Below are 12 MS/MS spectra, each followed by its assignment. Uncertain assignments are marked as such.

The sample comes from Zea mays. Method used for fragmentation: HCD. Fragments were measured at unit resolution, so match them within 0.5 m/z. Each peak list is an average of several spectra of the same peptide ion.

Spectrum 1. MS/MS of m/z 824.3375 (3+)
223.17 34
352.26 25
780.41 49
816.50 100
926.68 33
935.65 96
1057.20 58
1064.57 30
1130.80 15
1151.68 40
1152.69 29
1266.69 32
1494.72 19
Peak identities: 780.41 = y6, 935.65 = y16 2+, 352.26 = b3 +FFG
Peptide call: FFGSYSSSDYDSGQYNEDM[+15.9949]KK - 60% / something unlisted - 40%

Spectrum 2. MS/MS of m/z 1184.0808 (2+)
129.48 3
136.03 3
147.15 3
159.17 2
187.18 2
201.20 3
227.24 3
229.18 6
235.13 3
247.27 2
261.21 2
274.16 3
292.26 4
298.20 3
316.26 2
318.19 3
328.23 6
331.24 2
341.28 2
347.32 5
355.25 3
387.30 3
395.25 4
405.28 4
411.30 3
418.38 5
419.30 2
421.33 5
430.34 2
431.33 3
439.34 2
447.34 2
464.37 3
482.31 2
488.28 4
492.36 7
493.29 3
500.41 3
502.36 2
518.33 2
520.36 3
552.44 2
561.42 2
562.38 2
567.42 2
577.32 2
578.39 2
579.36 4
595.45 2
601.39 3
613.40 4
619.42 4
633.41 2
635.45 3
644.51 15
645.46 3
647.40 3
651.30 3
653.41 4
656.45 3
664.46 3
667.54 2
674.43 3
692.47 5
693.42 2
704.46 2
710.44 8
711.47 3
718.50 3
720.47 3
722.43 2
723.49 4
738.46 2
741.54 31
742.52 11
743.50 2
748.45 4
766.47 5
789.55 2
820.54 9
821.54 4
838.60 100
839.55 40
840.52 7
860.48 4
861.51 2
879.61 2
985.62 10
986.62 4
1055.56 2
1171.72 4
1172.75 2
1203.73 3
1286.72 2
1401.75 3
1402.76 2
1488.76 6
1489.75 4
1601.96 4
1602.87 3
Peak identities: 147.15 = y1 +K, 347.32 = y3 +SL, 418.38 = y4 +A, 644.51 = y6 +PE, 741.54 = y7 +P, 838.60 = y8 +P, 985.62 = y9 +F, 1171.72 = y10 +W, 1286.72 = y11 +D, 1401.75 = y12 +D, 1488.76 = y13 +S, 1601.96 = y14 +L, 229.18 = b2 +ID, 328.23 = b3 +V, 562.38 = b5 +FS, 619.42 = b6 +G, 766.47 = b7 +F, 879.61 = b8 +L, 723.49 = y7-H2O, 820.54 = y8-H2O, 601.39 = b6-H2O, 748.45 = b7-H2O, 201.20 = a2, 447.34 = a4, 738.46 = a7, 159.17 = imm W, 645.46 = y6 13C, 742.52 = y7 13C, 839.55 = y8 13C, 986.62 = y9 13C, 1172.75 = y10 13C, 1402.76 = y12 13C, 1489.75 = y13 13C, 1602.87 = y14 13C
Peptide call: IDVFSGFLSDDWFPPPEASLK - 99%
Explained intensity: 61%

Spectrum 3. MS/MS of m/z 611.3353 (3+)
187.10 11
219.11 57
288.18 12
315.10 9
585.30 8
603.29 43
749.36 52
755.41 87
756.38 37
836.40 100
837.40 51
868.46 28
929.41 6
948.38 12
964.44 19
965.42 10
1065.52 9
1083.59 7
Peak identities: 288.18 = y2 +LR, 749.36 = y6, 836.40 = y7 +S, 964.44 = y8 +Q, 755.41 = b7, 868.46 = b8 +L, 1083.59 = b10 +QS, 585.30 = y5-NH3, 1065.52 = b10-H2O, 756.38 = b7 13C, 837.40 = y7 13C, 965.42 = y8 13C
Peptide call: KLLVADDLQSFGEQLR - 90%
Explained intensity: 75%

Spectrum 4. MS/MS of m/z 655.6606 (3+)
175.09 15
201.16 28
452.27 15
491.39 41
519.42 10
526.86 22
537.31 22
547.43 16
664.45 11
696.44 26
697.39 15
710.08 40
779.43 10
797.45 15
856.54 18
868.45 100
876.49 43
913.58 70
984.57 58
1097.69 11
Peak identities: 547.43 = y5, 856.54 = y8 +GDH, 913.58 = y9 +G, 984.57 = y10 +A, 1097.69 = y11 +L, 452.27 = b4, 696.44 = b6 +ED, 797.45 = b7 +T, 868.45 = b8 +A, 491.39 = b9 2+ +L, 526.86 = b10 2+ +A, 710.08 = b14 2+, 779.43 = b7-H2O, 697.39 = b6 13C
Peptide call: KGEHEDTALAGGDHVITSK - 90%
Explained intensity: 78%

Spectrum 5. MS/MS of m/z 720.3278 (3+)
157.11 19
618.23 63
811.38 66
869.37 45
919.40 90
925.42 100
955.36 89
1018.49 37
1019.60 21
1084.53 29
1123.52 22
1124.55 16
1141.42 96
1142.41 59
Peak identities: 811.38 = y8, 955.36 = y10 +SG, 1084.53 = y11 +E, 1141.42 = y12 +G, 919.40 = b8, 1018.49 = b9 +V, 157.11 = y1-H2O, 1123.52 = y12-H2O, 925.42 = y18-H2O 2+, 618.23 = b6-H2O, 1019.60 = b9 13C, 1124.55 = y12-H2O 13C, 1142.41 = y12 13C
Peptide call: HGPWSAPWVGESGGAYNSGSR - 90%
Explained intensity: 94%

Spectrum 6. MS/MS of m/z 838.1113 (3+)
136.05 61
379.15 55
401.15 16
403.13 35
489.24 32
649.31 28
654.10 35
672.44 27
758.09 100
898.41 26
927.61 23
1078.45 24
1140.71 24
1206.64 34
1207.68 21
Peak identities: 489.24 = y5, 1206.64 = y12, 672.44 = y13 2+ +H, 758.09 = y21 3+, 379.15 = b3 +IQH, 654.10 = b11 2+, 401.15 = y4-NH3, 649.31 = b6-NH3 or y18 3+, 136.05 = imm Y, 1207.68 = y12 13C
Peptide call: IQHSTVLYLNHAIADFAEALASK - 60% / something unlisted - 40%

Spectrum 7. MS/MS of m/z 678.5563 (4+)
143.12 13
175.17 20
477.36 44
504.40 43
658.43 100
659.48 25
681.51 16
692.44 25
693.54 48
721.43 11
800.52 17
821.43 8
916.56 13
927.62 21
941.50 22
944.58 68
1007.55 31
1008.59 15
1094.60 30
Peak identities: 477.36 = y5, 1007.55 = y10, 504.40 = y10 2+, 1094.60 = y11 +S, 693.54 = b13 2+, 800.52 = b15-H2O 2+, 1008.59 = y10 13C
Peptide call: GHGYHSDGLTC[+57.0215]LSMTSDSQTVVSGSK - 60% / something unlisted - 40%

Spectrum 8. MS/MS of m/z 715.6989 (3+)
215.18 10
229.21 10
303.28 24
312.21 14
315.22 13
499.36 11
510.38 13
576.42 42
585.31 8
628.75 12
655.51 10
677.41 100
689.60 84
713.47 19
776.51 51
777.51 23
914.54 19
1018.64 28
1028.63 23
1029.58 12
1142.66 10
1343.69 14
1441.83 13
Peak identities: 303.28 = y3 +VGK, 576.42 = y5 +SW, 689.60 = y6 +L, 1018.64 = y9 +SEI, 315.22 = b3 +KEG, 713.47 = b7, 1343.69 = b14, 914.54 = y8-NH3, 776.51 = b16-H2O 2+
Peptide call: KEGGILDGNDGASEILSWVGK - 90%
Explained intensity: 52%

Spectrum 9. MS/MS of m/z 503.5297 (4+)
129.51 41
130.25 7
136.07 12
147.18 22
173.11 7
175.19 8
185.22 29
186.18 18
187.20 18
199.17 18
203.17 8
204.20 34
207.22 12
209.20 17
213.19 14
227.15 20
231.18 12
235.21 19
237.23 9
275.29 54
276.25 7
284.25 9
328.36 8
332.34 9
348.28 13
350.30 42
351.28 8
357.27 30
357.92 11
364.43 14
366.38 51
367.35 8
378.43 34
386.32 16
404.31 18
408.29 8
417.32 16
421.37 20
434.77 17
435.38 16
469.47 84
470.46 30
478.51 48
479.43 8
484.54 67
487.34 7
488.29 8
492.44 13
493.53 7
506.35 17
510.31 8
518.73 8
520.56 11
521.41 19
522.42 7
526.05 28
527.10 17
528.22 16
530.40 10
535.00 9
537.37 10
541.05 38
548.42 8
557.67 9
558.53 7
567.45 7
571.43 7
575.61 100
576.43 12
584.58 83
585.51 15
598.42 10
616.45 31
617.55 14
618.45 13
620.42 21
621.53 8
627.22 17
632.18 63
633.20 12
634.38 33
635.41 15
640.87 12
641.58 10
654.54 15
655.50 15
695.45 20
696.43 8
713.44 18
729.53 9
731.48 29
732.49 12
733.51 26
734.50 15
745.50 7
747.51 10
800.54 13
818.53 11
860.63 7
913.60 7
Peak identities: 147.18 = y1 +K, 204.20 = y2 +G, 275.29 = y3 +A, 404.31 = y4 +E, 634.38 = y6 +ET, 731.48 = y7 +P, 366.38 = y7 2+, 213.19 = b2 +IV, 350.30 = b3 +H, 421.37 = b4 +A, 492.44 = b5 +A, 620.42 = b6 +Q, 733.51 = b7 +L, 484.54 = b9 2+ +PH, 541.05 = b10 2+ +L, 584.58 = b11 2+ +S, 640.87 = b12 2+ +I, 130.25 = y1-NH3, 187.20 = y2-NH3, 487.34 = y5-H2O, 488.29 = y5-NH3, 713.44 = y7-H2O, 913.60 = y9-H2O, 575.61 = b11-H2O 2+, 632.18 = b12-H2O 2+, 185.22 = a2, 351.28 = b3 13C, 621.53 = b6 13C, 635.41 = y6 13C, 732.49 = y7 13C, 734.50 = b7 13C
Peptide call: IVHAAQLPHLSIPETEAGK - 99%
Explained intensity: 46%

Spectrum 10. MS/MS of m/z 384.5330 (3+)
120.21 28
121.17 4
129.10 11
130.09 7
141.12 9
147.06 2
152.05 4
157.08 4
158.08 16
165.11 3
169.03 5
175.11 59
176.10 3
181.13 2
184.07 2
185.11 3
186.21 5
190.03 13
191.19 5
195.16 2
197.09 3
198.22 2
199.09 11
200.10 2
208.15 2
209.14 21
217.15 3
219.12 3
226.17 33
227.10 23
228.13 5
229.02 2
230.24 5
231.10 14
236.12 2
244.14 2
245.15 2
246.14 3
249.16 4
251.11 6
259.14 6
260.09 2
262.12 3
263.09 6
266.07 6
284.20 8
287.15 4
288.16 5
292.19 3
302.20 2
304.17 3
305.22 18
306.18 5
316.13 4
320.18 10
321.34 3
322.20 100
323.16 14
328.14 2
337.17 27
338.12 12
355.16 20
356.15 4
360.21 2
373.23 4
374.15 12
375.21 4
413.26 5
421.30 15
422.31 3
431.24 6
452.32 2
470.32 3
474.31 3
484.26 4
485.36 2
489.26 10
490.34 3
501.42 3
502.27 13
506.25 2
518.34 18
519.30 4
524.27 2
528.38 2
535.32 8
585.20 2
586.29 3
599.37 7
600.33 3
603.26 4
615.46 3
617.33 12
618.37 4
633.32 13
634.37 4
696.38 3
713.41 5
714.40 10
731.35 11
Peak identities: 175.11 = y1 +R, 322.20 = y2 +F, 421.30 = y3 +V, 535.32 = y4 +N, 226.17 = b2 +KP, 355.16 = b3 +E, 502.27 = b4 +F, 617.33 = b5 +D, 731.35 = b6 +N, 489.26 = b8 2+ +VF, 158.08 = y1-NH3, 305.22 = y2-NH3, 633.32 = y5-NH3, 209.14 = b2-NH3, 337.17 = b3-H2O, 120.21 = imm F, 356.15 = b3 13C, 422.31 = y3 13C, 618.37 = b5 13C, 634.37 = y5-NH3 13C
Peptide call: KPEFDNVFR - 99%
Explained intensity: 51%

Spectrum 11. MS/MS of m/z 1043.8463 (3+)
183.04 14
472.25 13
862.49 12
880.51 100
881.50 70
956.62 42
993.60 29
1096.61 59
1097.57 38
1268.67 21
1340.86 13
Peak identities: 1096.61 = y10, 1268.67 = y12 +TA, 956.62 = b9, 1340.86 = b14-NH3, 1097.57 = y10 13C
Peptide call: HNVLPPNAIVSAGSVSSAC[+57.0215]TAGGGQLYMWGK - 60% / something unlisted - 40%

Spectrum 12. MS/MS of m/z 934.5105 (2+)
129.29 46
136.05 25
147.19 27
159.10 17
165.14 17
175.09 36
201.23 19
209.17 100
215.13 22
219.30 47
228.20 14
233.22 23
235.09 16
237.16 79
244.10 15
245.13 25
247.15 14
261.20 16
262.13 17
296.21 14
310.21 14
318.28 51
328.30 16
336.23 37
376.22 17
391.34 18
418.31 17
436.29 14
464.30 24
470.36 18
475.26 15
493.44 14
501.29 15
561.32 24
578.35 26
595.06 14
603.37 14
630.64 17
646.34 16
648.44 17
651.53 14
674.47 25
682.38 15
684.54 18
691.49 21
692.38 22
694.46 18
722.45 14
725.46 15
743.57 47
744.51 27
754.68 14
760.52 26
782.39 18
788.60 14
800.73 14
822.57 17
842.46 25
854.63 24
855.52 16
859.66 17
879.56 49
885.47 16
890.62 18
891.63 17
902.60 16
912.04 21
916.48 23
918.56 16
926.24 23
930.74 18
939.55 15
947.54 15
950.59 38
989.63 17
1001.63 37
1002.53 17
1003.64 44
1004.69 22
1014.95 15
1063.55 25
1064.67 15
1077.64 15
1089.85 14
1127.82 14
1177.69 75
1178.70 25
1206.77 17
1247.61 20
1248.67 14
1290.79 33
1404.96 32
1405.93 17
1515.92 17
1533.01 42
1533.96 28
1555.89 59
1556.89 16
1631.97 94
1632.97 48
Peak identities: 175.09 = y1 +R, 262.13 = y2 +S, 418.31 = y4 +GV, 822.57 = y8, 879.56 = y9 +G, 950.59 = y10 +A, 1063.55 = y11 +L, 1177.69 = y12 +N, 1290.79 = y13 +I, 1404.96 = y14 +N, 1533.01 = y15 +Q, 1631.97 = y16 +V, 237.16 = b2 +HV, 336.23 = b3 +V, 464.30 = b4 +Q, 578.35 = b5 +N, 691.49 = b6 +I, 918.56 = b8 +NL, 989.63 = b9 +A, 318.28 = b3-H2O, 561.32 = b5-NH3, 674.47 = b6-NH3, 209.17 = a2, 436.29 = a4, 890.62 = a8, 1064.67 = y11 13C, 1178.70 = y12 13C, 1405.93 = y14 13C, 1533.96 = y15 13C, 1632.97 = y16 13C
Peptide call: HVVQNINLAGGSFLGVSR - 99%
Explained intensity: 43%